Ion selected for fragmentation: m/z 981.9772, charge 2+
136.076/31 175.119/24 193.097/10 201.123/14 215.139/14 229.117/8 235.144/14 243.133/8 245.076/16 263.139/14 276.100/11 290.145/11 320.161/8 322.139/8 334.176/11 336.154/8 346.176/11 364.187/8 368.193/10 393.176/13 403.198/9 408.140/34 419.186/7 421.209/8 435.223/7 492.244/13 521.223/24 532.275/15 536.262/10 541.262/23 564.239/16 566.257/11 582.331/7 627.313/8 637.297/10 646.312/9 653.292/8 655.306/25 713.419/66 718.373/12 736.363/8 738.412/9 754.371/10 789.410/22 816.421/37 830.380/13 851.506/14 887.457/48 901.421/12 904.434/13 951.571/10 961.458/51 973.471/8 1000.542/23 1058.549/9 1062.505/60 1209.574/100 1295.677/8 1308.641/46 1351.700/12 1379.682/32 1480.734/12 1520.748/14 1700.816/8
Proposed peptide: unidentified

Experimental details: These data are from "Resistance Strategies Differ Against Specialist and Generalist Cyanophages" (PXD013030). Recorded for this sample: organism: Synechococcus; treatment: cyanophage infection. Digestion: trypsin. Instrument = Q Exactive; fragmentation = HCD.